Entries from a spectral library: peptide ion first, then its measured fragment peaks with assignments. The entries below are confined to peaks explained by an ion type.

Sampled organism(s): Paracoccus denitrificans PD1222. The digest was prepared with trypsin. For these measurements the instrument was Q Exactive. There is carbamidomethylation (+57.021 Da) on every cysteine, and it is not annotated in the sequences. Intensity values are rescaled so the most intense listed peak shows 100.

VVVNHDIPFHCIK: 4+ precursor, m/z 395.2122
1029.5160  8% "y8"
914.4931  7% "y7"
801.4079  39% "y6"
704.3550  16% "y5"
655.2991  6% "internal-PFHCI"
640.8121  9% "y10^2"
583.7933  15% "y9^2"
557.2872  41% "y4"
542.2180  6% "internal-PFHC"
480.2207  11% "internal-NHDI"
466.2054  20% "internal-VNHD"
460.5680  7% "y11^3"
427.5456  9% "y10^3"
420.2282  31% "y3"
411.1797  6% "internal-HCI"
401.2081  26% "y6^2"
389.5304  9% "y9^3"
367.1366  21% "internal-NHD"
366.1766  8% "internal-HDI"
298.0969  18% "internal-HC"
279.1469  15% "y4^2"
260.1971  8% "y2"
253.0928  21% "internal-HD"
252.1093  22% "internal-NH"
245.1287  5% "internal-PF"
217.1337  12% "internal-PF-CO"
214.1184  5% "internal-VN"
199.1443  23% "b2"
171.1494  100% "a2"
147.1129  24% "y1"
130.0866  18% "y1-NH3"
129.1025  21% "y1-H2O"
120.0813  12% "imm(F)"
110.0718  67% "imm(H)"
Confidence in the match: 99%

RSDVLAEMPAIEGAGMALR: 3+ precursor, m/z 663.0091
1183.6234  5% "b11"
1085.5764  39% "y11"
1070.5256  38% "b10"
1042.5370  9% "a10"
988.5253  16% "y10"
917.4851  26% "y9"
902.4415  80% "b8"
874.4431  18% "a8"
804.4031  71% "y8"
786.3906  4% "y8-H2O"
771.3995  100% "b7"
743.4080  9% "a7"
675.3611  83% "y7"
642.3585  17% "b6"
618.3435  13% "y6"
571.3201  12% "b5"
547.3025  27% "y5"
543.2913  12% "y11^2"
451.7237  4% "b8^2"
411.2244  10% "internal-PAIE"
399.2248  5% "internal-DVLA"
386.2036  4% "b7^2"
359.2397  10% "y3"
282.1822  13% "internal-PAI"
243.1342  9% "internal-IE"
215.1393  5% "internal-IE-CO"
201.0872  5% "internal-AE"
185.1291  8% "internal-LA"
175.1194  29% "y1"
169.0973  42% "internal-PA"
157.1336  8% "internal-LA-CO"
141.1025  15% "internal-PA-CO"
Confidence in the match: 99%